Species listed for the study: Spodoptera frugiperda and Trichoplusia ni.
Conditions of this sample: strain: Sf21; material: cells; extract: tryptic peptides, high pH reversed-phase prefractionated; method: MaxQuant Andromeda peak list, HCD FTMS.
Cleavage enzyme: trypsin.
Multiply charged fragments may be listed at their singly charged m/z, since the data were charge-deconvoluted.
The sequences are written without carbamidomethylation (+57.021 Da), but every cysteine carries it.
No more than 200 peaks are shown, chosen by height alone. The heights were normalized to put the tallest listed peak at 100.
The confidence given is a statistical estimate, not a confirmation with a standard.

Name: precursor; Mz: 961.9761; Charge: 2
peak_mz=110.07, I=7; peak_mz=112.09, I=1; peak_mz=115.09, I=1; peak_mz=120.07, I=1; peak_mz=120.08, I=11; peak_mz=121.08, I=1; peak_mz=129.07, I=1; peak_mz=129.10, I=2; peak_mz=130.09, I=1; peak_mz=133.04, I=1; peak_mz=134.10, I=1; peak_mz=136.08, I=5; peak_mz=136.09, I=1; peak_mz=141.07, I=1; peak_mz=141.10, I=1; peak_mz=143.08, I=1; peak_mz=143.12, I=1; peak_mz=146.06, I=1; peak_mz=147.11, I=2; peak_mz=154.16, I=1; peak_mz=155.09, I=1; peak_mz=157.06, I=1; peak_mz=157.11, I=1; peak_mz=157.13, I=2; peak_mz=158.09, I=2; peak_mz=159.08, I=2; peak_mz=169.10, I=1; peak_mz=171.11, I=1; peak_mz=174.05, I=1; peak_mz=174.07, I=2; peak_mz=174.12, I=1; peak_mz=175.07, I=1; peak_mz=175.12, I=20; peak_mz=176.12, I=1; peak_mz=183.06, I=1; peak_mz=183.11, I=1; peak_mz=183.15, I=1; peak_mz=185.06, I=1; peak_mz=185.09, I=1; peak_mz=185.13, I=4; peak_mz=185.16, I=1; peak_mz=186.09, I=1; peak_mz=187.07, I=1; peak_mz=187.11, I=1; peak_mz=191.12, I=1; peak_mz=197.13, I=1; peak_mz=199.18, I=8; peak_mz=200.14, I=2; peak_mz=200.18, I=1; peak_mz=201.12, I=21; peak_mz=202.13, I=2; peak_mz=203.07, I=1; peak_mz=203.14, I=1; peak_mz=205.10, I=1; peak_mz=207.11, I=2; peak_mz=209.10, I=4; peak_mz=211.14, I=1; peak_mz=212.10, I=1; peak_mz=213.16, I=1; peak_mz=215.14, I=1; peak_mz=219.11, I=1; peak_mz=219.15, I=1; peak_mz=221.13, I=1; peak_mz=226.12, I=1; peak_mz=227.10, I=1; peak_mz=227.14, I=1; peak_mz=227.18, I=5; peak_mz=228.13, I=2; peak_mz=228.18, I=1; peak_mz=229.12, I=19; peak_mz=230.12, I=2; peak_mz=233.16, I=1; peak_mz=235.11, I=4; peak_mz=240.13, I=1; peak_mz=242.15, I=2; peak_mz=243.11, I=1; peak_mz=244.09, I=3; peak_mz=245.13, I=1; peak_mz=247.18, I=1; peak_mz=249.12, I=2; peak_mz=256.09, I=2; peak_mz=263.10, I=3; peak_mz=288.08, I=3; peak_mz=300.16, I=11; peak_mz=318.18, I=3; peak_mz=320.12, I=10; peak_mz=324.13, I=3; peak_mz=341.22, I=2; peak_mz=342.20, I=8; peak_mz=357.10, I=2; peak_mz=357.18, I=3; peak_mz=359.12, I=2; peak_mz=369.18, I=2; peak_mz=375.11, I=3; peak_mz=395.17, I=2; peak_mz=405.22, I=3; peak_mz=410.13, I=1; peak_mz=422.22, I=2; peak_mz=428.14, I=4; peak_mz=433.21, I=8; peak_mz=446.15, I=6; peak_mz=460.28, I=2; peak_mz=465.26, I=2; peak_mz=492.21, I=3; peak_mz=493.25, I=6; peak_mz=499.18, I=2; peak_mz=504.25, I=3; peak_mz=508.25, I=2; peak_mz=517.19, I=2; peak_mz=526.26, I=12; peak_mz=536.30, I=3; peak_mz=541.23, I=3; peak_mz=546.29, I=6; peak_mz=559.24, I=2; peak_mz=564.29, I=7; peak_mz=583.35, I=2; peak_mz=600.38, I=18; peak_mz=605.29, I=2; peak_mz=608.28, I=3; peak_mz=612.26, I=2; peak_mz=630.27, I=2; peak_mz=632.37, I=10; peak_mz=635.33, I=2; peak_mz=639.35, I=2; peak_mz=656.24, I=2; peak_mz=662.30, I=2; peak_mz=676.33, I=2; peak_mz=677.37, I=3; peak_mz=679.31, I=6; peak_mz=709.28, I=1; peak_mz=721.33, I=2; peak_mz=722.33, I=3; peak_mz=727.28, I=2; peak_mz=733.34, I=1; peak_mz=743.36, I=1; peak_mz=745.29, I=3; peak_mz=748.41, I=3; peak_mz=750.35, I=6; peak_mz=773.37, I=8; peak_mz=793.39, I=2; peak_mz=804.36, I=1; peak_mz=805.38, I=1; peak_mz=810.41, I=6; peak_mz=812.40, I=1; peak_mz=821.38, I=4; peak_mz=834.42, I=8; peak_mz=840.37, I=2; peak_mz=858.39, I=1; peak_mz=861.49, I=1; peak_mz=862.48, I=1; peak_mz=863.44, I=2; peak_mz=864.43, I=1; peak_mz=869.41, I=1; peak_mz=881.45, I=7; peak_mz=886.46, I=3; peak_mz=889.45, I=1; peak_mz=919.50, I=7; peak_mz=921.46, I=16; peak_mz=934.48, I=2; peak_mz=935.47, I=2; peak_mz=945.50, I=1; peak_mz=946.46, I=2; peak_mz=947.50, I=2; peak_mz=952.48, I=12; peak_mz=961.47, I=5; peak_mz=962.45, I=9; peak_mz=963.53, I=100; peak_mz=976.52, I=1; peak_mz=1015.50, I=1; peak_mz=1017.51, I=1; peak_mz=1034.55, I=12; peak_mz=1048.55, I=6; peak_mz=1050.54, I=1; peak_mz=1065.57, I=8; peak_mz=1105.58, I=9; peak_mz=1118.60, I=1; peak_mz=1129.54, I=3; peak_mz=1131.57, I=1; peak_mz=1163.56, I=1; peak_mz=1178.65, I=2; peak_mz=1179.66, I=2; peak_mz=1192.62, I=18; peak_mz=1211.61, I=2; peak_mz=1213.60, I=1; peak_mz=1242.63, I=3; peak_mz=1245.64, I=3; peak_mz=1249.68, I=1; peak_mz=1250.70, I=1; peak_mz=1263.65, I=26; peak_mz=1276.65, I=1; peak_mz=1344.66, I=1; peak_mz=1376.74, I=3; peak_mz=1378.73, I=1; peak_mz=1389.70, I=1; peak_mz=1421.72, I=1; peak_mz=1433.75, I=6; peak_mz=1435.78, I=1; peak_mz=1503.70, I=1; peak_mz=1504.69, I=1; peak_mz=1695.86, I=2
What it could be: {"YALDAFLNELPNCINR": 0.90}
PTMs: only the fixed ones
Precursor error: +1.0 ppm
Intensity explained: 10%
Backbone bonds with an ion: 8 of 15
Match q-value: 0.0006
Precursor neutral mass: 1921.938 Da
Peak assignments: immonium R-NH3 (112.09); immonium F (120.08); immonium F M+1 (121.08); immonium C(cam) (133.04); immonium Y (136.08); y1-H2O+ (157.11); y1-NH3+ (158.09); y1+ (175.12); y1+ M+1 (176.12); a2+ (207.11); b2+ (235.11); y8++ (508.25); y6+ (773.37); y7+ (886.46); y8+ (1015.50); y9+ (1129.54); y10+ (1242.63); b12-NH3+ (1344.66); y11+ (1389.70); b13-H2O+ (1503.70); b13-NH3+ (1504.69)